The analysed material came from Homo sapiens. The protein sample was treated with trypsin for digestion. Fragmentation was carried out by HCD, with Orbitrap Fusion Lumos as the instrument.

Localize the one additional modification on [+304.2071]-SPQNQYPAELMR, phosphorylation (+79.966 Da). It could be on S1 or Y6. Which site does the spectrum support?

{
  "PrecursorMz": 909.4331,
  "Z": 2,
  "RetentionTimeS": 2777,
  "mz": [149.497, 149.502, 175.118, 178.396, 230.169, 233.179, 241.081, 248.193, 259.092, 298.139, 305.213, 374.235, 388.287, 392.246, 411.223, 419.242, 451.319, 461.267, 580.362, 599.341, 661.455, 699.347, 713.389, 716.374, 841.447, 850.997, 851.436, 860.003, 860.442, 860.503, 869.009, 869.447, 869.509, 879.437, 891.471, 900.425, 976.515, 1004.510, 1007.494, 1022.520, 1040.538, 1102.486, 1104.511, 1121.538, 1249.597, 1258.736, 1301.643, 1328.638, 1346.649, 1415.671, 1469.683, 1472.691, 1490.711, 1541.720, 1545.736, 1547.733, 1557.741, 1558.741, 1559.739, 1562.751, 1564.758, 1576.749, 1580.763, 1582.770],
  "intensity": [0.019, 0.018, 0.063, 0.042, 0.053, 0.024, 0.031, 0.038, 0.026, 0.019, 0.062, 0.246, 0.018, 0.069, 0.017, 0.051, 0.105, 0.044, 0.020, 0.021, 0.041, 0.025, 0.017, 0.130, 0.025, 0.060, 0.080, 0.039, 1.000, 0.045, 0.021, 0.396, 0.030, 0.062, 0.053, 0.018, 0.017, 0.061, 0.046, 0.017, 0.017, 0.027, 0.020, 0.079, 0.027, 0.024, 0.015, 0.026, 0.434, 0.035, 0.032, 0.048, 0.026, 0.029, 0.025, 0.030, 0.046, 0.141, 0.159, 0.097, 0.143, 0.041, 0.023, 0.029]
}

The assignment to S1 agrees with y(7) at 879.437, y(9) at 1121.538 and y(11) at 1346.649, while the assignment to Y6 does not. The modified site is S1, giving [+304.2071]-S[+79.9663]PQNQYPAELMR.

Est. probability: 0.99
Peaks accounted for: 175.12 -> y(1) +R, 419.24 -> y(3) +LM, 716.37 -> y(6) +PAE, 879.44 -> y(7) +Y, 1007.49 -> y(8) +Q, 1121.54 -> y(9) +N, 1249.60 -> y(10) +Q, 1346.65 -> y(11) +P, 1102.49 -> b(6), 699.35 -> y(6)-NH3, 1104.51 -> y(9)-NH3, 1328.64 -> y(11)-H2O, 599.34 -> b(3)-H3PO4, 713.39 -> b(4)-H3PO4, 841.45 -> b(5)-H3PO4, 1004.51 -> b(6)-H3PO4, 1301.64 -> b(9)-H3PO4, 860.44 -> precursor-H3PO4^2, 900.43 -> precursor-H2O^2, 298.14 -> PAE internal, 411.22 -> PAEL internal, 305.21 -> cleaved tag